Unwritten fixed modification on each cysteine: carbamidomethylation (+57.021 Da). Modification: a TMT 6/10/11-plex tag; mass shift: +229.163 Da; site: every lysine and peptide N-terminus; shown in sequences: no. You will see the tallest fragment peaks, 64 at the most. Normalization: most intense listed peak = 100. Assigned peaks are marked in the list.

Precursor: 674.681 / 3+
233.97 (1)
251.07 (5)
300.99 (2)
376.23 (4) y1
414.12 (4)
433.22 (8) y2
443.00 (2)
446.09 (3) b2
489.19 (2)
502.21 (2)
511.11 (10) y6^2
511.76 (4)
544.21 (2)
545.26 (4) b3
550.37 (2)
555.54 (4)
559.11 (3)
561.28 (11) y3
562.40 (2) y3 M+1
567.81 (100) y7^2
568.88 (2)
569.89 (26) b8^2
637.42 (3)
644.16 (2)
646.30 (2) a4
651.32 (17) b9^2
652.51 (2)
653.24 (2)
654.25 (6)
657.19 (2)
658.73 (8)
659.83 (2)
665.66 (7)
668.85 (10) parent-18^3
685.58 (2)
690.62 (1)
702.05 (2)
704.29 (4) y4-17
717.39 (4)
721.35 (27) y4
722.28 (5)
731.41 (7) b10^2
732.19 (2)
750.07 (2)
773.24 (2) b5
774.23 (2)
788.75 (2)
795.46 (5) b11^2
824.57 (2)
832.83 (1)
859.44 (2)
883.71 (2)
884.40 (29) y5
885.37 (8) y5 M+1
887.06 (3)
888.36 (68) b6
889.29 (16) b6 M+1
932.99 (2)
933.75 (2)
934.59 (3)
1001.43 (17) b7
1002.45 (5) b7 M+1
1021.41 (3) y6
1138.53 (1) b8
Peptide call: SEVEVDIHYCQGK (0.99)
Source protein: von Willebrand factor (VWF, P04275)
Species: Homo sapiens
Observed mass: 2021.021 Da

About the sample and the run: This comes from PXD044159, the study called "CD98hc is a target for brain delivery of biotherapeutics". The sample derives from Homo sapiens. Enzymatic digestion was performed using trypsin. Setup: Orbitrap Fusion, CID. The fragment scans are low resolution (about ±0.5 m/z).